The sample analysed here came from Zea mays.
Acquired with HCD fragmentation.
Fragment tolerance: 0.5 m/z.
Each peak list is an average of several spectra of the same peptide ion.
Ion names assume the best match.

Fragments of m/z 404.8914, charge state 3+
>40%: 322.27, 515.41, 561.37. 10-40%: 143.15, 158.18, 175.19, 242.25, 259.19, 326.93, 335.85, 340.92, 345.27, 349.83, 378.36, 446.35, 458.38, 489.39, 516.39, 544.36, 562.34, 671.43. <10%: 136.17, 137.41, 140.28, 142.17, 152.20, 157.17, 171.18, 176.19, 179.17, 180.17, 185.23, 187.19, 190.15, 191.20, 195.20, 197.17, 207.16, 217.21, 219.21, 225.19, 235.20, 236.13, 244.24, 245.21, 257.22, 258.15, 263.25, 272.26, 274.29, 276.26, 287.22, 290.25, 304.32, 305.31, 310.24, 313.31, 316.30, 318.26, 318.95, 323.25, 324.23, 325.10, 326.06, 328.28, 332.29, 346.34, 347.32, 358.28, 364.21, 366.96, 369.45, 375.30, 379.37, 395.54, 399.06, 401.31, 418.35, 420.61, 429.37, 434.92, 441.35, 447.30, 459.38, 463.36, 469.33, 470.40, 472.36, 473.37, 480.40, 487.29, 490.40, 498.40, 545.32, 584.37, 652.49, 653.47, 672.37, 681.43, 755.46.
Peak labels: y1 at 175.19; y2 at 274.29; y3 at 345.27; y4 at 458.38; y5 at 515.41; y6 at 652.49; y6^2 at 326.93; b2 at 304.32; b3 at 375.30; b4 at 446.35; b5 at 561.37; b6^2 at 349.83; b7 at 755.46; b7^2 at 378.36; y1-17 at 158.18; y2-17 at 257.22; b5-17 at 544.36; a2 at 276.26; a4 at 418.35; b4 13C at 447.30; y4 13C at 459.38; y5 13C at 516.39; b5-17 13C at 545.32; b5 13C at 562.34; y6 13C at 653.47
Candidate sequences:
1. RFAADHGLAVR (99%)
Modifications: none | Molecular formula: C53H85N19O14 | Stretches of unproven order: R1-F2